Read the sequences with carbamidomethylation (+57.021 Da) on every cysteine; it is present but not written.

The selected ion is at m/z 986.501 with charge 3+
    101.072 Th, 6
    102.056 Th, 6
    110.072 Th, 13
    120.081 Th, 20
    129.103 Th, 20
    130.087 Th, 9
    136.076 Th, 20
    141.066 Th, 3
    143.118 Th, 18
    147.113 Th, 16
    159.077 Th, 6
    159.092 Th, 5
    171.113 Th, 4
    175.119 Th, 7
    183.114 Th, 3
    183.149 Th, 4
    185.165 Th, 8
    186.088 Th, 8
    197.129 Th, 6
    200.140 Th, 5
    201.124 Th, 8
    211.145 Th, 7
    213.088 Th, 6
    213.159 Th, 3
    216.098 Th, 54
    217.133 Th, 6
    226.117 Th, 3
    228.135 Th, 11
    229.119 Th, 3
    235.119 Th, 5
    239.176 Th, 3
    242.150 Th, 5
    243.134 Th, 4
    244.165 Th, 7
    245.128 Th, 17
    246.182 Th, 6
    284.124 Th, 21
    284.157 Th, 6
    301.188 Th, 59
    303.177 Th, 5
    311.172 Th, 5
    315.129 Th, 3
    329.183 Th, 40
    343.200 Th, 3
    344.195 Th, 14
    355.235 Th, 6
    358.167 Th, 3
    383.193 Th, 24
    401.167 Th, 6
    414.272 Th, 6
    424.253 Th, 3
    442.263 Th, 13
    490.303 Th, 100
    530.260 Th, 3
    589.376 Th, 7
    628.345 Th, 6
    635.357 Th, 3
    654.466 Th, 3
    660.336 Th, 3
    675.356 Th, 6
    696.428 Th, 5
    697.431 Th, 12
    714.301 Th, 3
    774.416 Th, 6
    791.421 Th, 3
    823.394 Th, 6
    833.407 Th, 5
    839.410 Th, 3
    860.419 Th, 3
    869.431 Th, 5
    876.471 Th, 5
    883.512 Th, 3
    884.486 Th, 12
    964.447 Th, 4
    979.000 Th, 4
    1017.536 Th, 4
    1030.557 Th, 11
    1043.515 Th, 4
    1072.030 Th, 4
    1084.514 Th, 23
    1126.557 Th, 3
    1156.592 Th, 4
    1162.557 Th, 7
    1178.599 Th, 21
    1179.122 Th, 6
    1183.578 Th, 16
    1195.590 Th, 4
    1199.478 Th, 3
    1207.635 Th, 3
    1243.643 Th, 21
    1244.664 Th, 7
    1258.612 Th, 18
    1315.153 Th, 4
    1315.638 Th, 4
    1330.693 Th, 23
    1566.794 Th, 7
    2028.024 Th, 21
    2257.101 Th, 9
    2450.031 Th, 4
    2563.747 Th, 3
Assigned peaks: y1 +K = 147.113; y2 +V = 246.182; y3^2+ +F = 197.129; y4 +P = 490.303; y5 +V = 589.376; y12 = 1330.693; y18^2+ = 979.000; y19 +A = 2028.024; y20^2+ +N[Deamidated] = 1072.030; y21 +N = 2257.101; y22^2+ +V = 1178.599; y23^2+ +C = 1258.612; y24^2+ +L = 1315.153; b2 +TG = 159.077; b3 +G = 216.098; b4 +I = 329.183; b5 +L = 442.263; y1-H2O = 129.103; y1-NH3 = 130.087; b2-H2O = 141.066; b4-H2O = 311.172; b5-H2O = 424.253; a4 = 301.188; a5 = 414.272; internal GI-CO = 143.118; internal GI = 171.113; internal IV-CO = 185.165; internal IV = 213.159; internal PF-CO = 217.133; internal GGI = 228.135; internal PF = 245.128; internal VPF = 344.195; immonium H = 110.072; immonium F = 120.081
Best match: TGGILCVNN[Deamidated]AGSVFHVSPNDNTIVPFVK
Certainty: 0.70
Could also be: TGGILCVN[Deamidated]NAGSVFHVSPNDNTIVPFVK - 0.25
Positional isomers that this scan does not fully resolve.
Protein: Clathrin heavy chain (Tb10.70.0830, Q38B01)
Observed mass: 2956.481 Da

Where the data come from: The biological source of the sample is Trypanosoma brucei. Sample details: material: cells; time: bloodstream form. Proteolysis: trypsin. The data come from Q Exactive. Fragments with a clear isotope pattern were recalculated as singly charged ions.